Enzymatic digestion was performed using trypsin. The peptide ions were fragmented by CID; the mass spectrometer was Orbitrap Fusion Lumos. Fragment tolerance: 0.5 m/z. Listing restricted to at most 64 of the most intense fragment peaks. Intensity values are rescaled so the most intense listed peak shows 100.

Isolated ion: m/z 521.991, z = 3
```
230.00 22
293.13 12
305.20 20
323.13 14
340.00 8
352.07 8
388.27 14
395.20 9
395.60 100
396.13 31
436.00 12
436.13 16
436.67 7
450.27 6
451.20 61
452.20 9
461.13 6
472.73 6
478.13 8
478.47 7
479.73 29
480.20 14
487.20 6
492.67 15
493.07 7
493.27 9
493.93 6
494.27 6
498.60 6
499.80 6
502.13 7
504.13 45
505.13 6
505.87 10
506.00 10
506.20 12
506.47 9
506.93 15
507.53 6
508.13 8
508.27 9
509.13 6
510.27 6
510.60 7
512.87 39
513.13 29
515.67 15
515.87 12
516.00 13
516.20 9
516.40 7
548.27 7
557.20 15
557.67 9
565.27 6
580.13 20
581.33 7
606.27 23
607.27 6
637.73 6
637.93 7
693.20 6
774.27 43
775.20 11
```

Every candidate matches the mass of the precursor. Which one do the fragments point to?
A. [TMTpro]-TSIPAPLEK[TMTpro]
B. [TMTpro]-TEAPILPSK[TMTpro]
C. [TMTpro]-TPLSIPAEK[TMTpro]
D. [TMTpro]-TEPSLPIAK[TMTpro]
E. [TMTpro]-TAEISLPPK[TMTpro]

Candidate A, [TMTpro]-TSIPAPLEK[TMTpro].

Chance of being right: 99%
Annotated peaks:
395.60	y(4)++
451.20	y(1)
774.27	b(5)
479.73	y(6)++
606.27	b(3)
580.13	y(2) or y(8)++
436.13	b(6)++
557.20	b(8)++
492.67	b(7)++
516.00	parent-H2O+++
775.20	b(5) isotope
452.20	y(1) isotope
352.07	b(4)++
493.07	b(2)
607.27	b(3) isotope
693.20	y(3)